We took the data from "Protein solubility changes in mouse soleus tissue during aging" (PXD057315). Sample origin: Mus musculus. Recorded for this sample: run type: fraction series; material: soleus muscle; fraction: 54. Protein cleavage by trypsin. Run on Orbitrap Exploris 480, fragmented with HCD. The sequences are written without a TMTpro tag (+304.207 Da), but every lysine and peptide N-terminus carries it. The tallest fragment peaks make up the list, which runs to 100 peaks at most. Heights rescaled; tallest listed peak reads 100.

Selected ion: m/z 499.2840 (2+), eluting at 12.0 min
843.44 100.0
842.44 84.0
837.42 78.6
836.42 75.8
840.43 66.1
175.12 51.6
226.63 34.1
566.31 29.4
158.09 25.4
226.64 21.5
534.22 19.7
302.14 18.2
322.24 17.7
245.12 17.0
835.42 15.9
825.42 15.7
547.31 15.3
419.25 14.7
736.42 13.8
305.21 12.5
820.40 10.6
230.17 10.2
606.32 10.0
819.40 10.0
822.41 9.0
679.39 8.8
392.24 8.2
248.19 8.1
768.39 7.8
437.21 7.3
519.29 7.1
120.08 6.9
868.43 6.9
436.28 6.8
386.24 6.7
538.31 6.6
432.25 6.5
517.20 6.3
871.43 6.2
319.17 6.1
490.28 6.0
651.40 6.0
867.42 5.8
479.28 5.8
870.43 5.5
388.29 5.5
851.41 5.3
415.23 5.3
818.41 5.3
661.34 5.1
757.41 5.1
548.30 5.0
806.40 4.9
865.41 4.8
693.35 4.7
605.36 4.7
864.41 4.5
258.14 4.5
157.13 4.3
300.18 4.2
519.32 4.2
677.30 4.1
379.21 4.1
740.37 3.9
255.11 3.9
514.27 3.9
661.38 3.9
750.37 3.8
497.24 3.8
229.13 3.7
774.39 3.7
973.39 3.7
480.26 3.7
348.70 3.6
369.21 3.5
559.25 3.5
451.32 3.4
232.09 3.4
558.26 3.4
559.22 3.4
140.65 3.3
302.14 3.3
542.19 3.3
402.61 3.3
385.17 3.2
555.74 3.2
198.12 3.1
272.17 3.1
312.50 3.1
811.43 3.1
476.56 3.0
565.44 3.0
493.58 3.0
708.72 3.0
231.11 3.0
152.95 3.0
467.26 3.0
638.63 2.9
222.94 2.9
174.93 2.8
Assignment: SSSLGSR (99%)
Modifications: only the fixed ones
Calculated mass: 996.5525 Da
Error: +1.0 ppm
Matched intensity: 23%
Backbone bonds with an ion: 6 of 6
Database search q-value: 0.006
Source protein: Serine/threonine-protein kinase MRCK beta (Cdc42bpb, Q7TT50)
Protein's organism: Mus musculus
Order not fixed by the main ion series: none
Peak annotations: 158.09 (y1-NH3), 175.12 (y1), 245.12 (y2-NH3), 258.14 (SLG internal), 302.14 (y3-NH3), 305.21 (whole tag), 319.17 (y3), 392.24 (b1), 415.23 (y4-NH3), 432.25 (y4), 479.28 (b2), 490.28 (prec-H2O(2+)), 519.29 (y5), 538.31 (a3), 548.30 (b3-H2O), 566.31 (b3), 606.32 (y6), 651.40 (a4), 661.38 (b4-H2O), 679.39 (b4), 736.42 (b5)